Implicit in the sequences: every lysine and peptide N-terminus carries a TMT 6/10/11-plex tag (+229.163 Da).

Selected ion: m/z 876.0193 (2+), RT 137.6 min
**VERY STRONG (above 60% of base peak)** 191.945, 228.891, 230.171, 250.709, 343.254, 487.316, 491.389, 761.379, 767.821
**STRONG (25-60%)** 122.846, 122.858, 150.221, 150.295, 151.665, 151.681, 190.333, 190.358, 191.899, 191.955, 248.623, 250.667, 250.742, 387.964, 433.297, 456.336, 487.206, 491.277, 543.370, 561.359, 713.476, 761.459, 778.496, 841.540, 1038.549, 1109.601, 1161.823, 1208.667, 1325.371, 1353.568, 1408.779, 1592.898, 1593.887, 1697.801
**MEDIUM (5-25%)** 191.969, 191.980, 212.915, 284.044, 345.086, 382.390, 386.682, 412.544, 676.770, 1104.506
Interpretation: LLSVAGAYWQGK
Estimated probability: 99%
Next best: none in contention
Chemical formula: C77[13C]8H133N17[15N]2O20; Monoisotopic mass: 1750.0183 Da; Mass error: +3.3 ppm; Intensity explained: 24%; Protein match: Threonine--tRNA ligase (thrS, A0AAP8J2L2); Organism: Lacticaseibacillus rhamnosus
Identified fragments:
m/z 433.297: y_2
m/z 561.359: y_3
m/z 491.277: y_6^2+
m/z 1038.549: y_7
m/z 1109.601: y_8
m/z 1208.667: y_9
m/z 1408.779: y_11
m/z 343.254: b_1
m/z 456.336: b_2
m/z 543.370: b_3
m/z 713.476: b_5
m/z 841.540: b_7
m/z 230.171: whole tag

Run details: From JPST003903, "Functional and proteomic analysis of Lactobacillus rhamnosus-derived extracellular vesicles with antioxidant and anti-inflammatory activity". Derived from Lacticaseibacillus rhamnosus. Experimental condition: strain: BS-Pro-8 (KCTC 15876BP); material: bacterial vesicles (extracellular vesicles and cell-derived vesicles, pooled); method: TMT 6-plex, nano-LC C18, Orbitrap Exploris 480; tmt channels: extracellular vesicles and cell-derived vesicles. The protease used was trypsin. Method used for fragmentation: HCD.